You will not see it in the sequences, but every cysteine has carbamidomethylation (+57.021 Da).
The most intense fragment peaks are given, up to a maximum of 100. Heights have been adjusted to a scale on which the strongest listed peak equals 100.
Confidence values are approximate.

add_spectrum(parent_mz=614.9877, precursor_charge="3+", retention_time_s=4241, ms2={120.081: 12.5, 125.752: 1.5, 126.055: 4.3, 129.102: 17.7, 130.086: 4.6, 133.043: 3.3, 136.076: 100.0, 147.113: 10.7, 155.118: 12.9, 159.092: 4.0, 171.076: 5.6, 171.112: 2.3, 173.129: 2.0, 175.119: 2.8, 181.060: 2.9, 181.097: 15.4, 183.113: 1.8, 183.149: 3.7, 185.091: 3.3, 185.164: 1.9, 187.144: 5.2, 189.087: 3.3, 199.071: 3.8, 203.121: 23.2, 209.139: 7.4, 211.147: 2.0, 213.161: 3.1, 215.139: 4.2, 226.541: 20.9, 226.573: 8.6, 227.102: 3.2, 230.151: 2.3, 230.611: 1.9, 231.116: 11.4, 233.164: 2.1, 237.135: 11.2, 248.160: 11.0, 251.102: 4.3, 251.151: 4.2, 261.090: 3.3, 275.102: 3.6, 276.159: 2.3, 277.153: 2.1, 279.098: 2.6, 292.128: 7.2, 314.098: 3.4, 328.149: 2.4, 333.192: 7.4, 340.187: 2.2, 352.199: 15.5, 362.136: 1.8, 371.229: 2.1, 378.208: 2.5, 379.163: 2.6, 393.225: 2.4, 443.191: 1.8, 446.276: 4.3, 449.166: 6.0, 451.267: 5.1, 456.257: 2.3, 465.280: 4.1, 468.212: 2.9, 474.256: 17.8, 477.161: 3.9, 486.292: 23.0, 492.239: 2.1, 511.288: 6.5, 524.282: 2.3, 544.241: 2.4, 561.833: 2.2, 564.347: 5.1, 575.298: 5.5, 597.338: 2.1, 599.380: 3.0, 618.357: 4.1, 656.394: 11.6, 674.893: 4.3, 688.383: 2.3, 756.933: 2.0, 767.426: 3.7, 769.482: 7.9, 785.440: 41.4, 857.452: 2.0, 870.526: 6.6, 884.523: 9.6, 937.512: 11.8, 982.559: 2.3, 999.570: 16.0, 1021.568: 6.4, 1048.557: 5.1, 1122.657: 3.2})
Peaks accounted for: 147.113 [y(1) +K], 248.160 [y(2) +T], 474.256 [y(4) +PE], 575.298 [y(5) +T], 688.383 [y(6) +L], 785.440 [y(7) +P], 393.225 [y(7)^2], 884.523 [y(8) +V], 1021.568 [y(9) +H], 511.288 [y(9)^2], 618.357 [y(11)^2 +TI], 674.893 [y(12)^2 +I], 857.452 [y(15)^2 +SDY], 129.102 [y(1)-H2O], 130.086 [y(1)-NH3], 230.151 [y(2)-H2O], 767.426 [y(7)-H2O], 199.071 [b(2)-H2O], 314.098 [b(3)-H2O], 477.161 [b(4)-H2O], 189.087 [a(2)], 328.149 [internal-TPE], 352.199 [internal-TIH], 451.267 [internal-TIHV], 465.280 [internal-ITIH], 136.076 [imm(Y)]
Shortlist:
1. ESDYITIHVPLTPETK (high)
Formula: C83H131N19O28; Calculated mass: 1841.9411 Da; Error: +0.1 ppm; Intensity explained: 45%; Cleavages seen: 11 of 15; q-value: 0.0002; Organism: Fervidobacterium pennivorans; Stretches of unproven order: S2-Y4, T6-I7, P13-E14
Likely also present: VMETLGLPIEK [z=2] - 231.116 [b(2)], 486.292 [y(4)], 599.380 [y(5)], 656.394 [y(6)], 769.482 [y(7)], 870.526 [y(8)], 999.570 [y(9)]

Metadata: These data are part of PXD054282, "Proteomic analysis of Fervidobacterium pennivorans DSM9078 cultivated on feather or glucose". The sample originates from Fervidobacterium pennivorans DSM 9078. Experimental condition: strain: DSM 9078; genome: CP003260. Protease used: trypsin. The measurements were made on Orbitrap Exploris 480.